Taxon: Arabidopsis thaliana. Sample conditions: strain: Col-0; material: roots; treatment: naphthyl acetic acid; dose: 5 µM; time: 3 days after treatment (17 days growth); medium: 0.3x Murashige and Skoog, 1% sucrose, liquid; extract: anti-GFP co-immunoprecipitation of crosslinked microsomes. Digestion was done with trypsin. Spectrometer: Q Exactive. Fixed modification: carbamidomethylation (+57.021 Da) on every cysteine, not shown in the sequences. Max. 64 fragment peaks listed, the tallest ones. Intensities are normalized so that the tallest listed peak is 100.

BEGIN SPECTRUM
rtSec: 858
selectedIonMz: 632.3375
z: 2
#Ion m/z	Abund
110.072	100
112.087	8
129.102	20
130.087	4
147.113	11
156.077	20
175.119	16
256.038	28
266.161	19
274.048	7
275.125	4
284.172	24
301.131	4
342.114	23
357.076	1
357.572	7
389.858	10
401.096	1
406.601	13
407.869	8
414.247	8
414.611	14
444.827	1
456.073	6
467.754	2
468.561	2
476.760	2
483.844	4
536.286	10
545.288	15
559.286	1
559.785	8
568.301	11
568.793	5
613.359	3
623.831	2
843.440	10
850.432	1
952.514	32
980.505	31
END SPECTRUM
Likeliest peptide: EKRPGFQHHK, 90%
Modifications: none | Calculated mass: 1262.6632 Da | Precursor mass error: -2.2 ppm | Share of listed intensity explained: 55% | Backbone bonds with an ion: 4 of 9 | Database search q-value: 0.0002 | Residues whose order the peaks leave open: E1-R3, P4-Q7
Explained peaks:
ion	m/z
imm H	110.072
a8	952.514
b8	980.505
y2	284.172
y1-H2O	129.102
y2-H2O	266.161
y1	147.113
b7	843.440
imm R-NH3	112.087
b3	414.247
y1-NH3	130.087
precursor-NH3 2+	623.831
b9 2+	559.286
y7	850.432